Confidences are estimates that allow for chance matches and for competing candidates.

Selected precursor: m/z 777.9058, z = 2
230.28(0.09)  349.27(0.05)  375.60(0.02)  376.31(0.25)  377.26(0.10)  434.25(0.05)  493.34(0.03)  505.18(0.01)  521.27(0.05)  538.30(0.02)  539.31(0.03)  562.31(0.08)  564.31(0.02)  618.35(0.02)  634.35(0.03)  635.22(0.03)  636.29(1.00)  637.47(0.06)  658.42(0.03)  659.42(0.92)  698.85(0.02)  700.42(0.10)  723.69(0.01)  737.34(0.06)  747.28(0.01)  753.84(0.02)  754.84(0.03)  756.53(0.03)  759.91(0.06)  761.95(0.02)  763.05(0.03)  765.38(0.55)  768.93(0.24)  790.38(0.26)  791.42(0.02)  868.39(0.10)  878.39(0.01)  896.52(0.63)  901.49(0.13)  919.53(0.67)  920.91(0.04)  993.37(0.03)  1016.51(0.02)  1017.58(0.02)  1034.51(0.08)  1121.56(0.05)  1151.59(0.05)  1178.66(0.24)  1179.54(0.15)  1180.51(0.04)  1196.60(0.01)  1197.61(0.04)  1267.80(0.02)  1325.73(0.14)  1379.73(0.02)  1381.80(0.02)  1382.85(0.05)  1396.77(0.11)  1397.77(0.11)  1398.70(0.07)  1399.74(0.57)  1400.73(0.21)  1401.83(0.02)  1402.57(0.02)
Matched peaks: 376.31: y1, 562.31: y2, 659.42: y3, 790.38: y4, 919.53: y5, 1034.51: y6, 1121.56: y7, 1178.66: y8, 377.26: b1, 434.25: b2, 521.27: b3, 636.29: b4, 765.38: b5, 896.52: b6, 993.37: b7, 901.49: y5-H2O, 1016.51: y6-H2O, 618.35: b4-H2O, 878.39: b6-H2O, 349.27: a1, 493.34: a3, 737.34: a5, 868.39: a6, 1151.59: a8, 768.93: parent-H2O^2, 637.47: b4 M+1, 791.42: y4 M+1
Putative IDs:
* [TMT6plex]-FGSDEMPWK[TMT6plex] | 0.99
Elemental formula: C66[13C]8H109N13[15N]2O19S
Monoisotopic mass: 1553.7954 Da
Precursor mass error: +1.1 ppm
Explained intensity: 72%
From protein: 6-deoxyerythronolide-B synthase EryA1 (PAPYR_2110, A0ABQ8UUU9)
Protein positions: 4047-4055
Precursor neutral mass: 1553.797 Da
Order not shown by the fragments: none

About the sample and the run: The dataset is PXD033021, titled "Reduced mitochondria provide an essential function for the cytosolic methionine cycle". The analysed material came from Paratrimastix pyriformis. Recorded for this sample: material: cells; tmt channels: differential centrifugation subcellular fractions (LOPIT). Digestion: trypsin. Precursors were fragmented using CID; instrument: Orbitrap Fusion. Fragment tolerance: 0.5 m/z.